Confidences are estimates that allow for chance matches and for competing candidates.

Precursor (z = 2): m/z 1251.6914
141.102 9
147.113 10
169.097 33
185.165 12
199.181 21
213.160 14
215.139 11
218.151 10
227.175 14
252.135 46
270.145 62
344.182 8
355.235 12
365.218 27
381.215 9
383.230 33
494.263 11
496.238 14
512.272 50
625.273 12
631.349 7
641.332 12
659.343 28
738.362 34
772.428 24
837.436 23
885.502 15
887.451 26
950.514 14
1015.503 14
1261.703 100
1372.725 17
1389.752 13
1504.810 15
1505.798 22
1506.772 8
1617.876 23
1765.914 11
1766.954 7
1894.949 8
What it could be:
1. IIPATLEFLDQPTLLVIEDYAK (prob. 99%)
Modified residues: none
Calculated monoisotopic mass: 2501.3669 Da
Error: +0.5 ppm
Intensity explained: 78%
Backbone bonds with an ion: 13 of 21
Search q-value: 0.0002
Source protein: Glycolate oxidase subunit GlcD (glcD, P94535)
Position in protein: 245-266
Fragment assignments: y1 = 147.113 | y2 = 218.151 | y3 = 381.215 | y4 = 496.238 | y5 = 625.273 | y6 = 738.362 | y7 = 837.436 | y8 = 950.514 | y11 = 1261.703 | y11 2+ = 631.349 | y12 = 1389.752 | y13 = 1504.810 | y14 = 1617.876 | b2 = 227.175 | b8 = 885.502 | y12-NH3 = 1372.725 | a2 = 199.181 | PA-CO internal = 141.102 | PA internal = 169.097 | LV-CO internal = 185.165 | LV internal = 213.160 | TL internal = 215.139 | PAT-H2O internal = 252.135 | PAT internal = 270.145 | TLE internal = 344.182 | IPAT internal = 383.230 | PATLE internal = 512.272 | PATLEF internal = 659.343

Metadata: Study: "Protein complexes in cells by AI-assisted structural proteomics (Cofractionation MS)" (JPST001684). The sample was sourced from Bacillus subtilis subsp. subtilis str. 168. Sample conditions: strain: 168. The digesting enzyme was trypsin. The data come from Q Exactive.